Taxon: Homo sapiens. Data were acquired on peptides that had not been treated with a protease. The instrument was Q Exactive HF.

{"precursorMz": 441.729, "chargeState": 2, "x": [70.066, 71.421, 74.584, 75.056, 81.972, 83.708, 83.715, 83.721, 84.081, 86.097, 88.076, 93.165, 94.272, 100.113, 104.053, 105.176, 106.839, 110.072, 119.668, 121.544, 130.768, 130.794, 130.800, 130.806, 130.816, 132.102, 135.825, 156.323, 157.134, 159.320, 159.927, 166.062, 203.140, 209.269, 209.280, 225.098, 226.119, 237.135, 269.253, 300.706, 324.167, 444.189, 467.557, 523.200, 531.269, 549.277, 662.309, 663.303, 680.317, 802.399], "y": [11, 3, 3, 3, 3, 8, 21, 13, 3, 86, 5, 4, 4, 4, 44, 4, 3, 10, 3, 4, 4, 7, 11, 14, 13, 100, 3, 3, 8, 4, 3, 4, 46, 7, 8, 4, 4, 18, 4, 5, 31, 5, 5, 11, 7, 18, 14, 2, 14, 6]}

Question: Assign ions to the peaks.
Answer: {"y1": 132.102, "y2": 203.140, "b2": 237.135, "b3": 324.167, "b6": 549.277, "b7": 680.317, "b6-H2O": 531.269, "b7-H2O": 662.309, "int. HS": 225.098, "int. PAG": 226.119, "imm(P)": 70.066, "imm(L/I)": 86.097, "imm(M)": 104.053, "imm(H)": 110.072}

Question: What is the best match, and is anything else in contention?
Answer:
- VHSPAGMAL (confidence 0.99)

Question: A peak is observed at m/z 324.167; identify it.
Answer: Ion b3 is the peak at m/z 324.167: the first 3 residues (VHS), charge 1+.